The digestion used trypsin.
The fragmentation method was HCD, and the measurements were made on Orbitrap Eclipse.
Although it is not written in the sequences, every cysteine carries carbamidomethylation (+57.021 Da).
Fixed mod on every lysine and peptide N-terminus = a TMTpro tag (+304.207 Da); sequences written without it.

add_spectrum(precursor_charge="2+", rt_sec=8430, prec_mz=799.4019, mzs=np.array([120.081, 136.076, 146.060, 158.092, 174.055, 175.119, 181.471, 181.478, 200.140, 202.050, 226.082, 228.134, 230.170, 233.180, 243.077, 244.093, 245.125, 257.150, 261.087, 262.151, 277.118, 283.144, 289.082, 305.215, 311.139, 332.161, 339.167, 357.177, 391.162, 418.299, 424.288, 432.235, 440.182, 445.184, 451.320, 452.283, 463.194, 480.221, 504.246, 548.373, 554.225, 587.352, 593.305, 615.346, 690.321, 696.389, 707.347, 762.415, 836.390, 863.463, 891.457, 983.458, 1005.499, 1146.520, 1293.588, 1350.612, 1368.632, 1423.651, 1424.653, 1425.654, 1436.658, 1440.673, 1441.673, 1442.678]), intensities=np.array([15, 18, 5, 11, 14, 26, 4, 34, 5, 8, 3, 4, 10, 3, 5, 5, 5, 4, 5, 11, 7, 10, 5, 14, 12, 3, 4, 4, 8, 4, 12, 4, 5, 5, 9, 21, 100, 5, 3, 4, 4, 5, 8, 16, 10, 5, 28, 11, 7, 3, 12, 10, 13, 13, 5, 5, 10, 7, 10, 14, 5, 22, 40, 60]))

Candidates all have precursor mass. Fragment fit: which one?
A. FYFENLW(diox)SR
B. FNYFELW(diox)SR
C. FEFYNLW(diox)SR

Select A (FYFENLW(diox)SR).

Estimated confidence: 90%
Peak assignments: 120.08: imm F, 136.08: imm Y, 158.09: y1-NH3, 175.12: y1, 200.14: int. NL-CO, 226.08: int. EN-H2O, 228.13: int. NL, 244.09: int. EN, 245.13: y2-NH3, 262.15: y2, 277.12: int. FE, 283.14: int. YF-CO, 305.22: intact tag, 311.14: int. YF, 332.16: int. LW(diox), 339.17: int. ENL-H2O, 357.18: int. ENL, 391.16: int. FEN, 424.29: a1, 440.18: int. YFE, 452.28: b1, 463.19: y3-NH3, 480.22: y3, 504.25: int. FENL, 554.23: int. YFEN, 587.35: a2, 593.31: y4, 615.35: b2, 690.32: y5-NH3, 707.35: y5, 762.42: b3, 836.39: y6, 863.46: a4, 891.46: b4, 983.46: y7, 1005.50: b5, 1146.52: y8